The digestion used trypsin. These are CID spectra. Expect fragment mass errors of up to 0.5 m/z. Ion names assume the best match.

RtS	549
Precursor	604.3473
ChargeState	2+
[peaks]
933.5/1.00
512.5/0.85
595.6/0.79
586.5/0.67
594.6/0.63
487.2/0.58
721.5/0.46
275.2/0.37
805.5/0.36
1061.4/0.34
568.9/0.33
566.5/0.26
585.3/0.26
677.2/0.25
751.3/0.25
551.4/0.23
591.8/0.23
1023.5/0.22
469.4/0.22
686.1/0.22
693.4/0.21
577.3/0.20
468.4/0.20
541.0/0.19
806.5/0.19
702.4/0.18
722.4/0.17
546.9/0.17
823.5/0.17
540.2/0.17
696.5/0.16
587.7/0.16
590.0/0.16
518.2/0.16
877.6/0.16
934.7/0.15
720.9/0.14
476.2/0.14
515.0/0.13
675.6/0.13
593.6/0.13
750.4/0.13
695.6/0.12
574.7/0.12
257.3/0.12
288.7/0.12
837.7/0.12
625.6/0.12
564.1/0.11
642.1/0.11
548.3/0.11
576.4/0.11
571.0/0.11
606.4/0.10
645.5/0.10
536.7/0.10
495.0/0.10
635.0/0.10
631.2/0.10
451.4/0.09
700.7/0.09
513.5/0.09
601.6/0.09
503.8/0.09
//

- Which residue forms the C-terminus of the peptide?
  That is lysine (K).

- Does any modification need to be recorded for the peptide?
  No, none.

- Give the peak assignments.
  * 275.2 = y2
* 487.2 = y4
* 695.6 = y6
* 823.5 = y7
* 1023.5 = y9
* 512.5 = y9^2
* 568.9 = y10^2
* 721.5 = b7
* 933.5 = b9
* 1061.4 = b10
* 595.6 = precursor-H2O^2
* 722.4 = b7+i
* 934.7 = b9+i

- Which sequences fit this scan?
  ALSIQAHPDKK
ID confidence: 99%